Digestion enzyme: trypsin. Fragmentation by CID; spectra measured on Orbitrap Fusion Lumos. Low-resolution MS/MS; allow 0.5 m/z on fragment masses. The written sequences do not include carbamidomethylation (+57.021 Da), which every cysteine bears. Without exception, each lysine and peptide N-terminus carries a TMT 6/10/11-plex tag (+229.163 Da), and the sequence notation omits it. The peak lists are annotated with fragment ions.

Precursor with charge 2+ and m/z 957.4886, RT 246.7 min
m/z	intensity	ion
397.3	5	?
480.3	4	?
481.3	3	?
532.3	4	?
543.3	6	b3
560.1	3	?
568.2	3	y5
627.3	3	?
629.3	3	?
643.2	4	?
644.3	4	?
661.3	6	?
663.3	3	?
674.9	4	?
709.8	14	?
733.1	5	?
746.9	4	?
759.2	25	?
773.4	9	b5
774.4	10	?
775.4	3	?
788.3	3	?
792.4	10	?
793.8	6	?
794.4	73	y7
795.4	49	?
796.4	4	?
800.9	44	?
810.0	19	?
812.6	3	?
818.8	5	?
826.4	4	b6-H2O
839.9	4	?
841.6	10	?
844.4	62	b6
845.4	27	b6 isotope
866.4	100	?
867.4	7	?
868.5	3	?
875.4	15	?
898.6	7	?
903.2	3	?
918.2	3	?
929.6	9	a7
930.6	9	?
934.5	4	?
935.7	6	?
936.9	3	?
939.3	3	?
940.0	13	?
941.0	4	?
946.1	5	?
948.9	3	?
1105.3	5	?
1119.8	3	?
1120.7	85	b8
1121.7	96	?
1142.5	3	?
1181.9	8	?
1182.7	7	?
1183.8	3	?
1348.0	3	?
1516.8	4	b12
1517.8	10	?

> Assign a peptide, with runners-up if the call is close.
- DVVTEAIYPEAVTMF 0.99

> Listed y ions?
y5 and y7.

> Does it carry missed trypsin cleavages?
No missed cleavages.